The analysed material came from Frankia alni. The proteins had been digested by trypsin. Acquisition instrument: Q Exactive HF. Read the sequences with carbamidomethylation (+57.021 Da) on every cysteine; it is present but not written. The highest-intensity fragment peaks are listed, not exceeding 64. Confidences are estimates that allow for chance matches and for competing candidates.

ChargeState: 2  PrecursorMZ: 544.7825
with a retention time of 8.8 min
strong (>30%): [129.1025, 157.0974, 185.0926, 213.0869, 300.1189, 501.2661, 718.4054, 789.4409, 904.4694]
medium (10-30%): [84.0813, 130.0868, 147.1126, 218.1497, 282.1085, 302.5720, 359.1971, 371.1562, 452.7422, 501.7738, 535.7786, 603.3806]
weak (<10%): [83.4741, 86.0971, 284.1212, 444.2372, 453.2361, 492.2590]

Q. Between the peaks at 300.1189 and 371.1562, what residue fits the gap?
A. A gap of 71.0373 fits alanine (A), residue mass 71.0371.

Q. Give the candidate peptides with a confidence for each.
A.
1. SPDADASKVAK (confidence 0.99)

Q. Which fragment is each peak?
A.
- y1+, 147.1126
- y2+, 218.1497
- y6+, 603.3806
- y7+, 718.4054
- y8+, 789.4409
- y9+, 904.4694
- y9++, 452.7422
- y10++, 501.2661
- b2+, 185.0926
- b3+, 300.1189
- b4+, 371.1562
- y1-H2O+, 129.1025
- y1-NH3+, 130.0868
- y10-H2O++, 492.2590
- b3-H2O+, 282.1085
- a2+, 157.0974
- p-H2O++, 535.7786
- int PD, 213.0869
- int PDA, 284.1212
- K-NH3 immonium, 84.0813

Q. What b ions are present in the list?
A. b2, b3 and b4.

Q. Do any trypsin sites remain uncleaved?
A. 1 (after K8).

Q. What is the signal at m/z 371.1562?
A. The peak at m/z 371.1562 belongs to b4+, i.e. the first 4 residues (SPDA), charge 1+.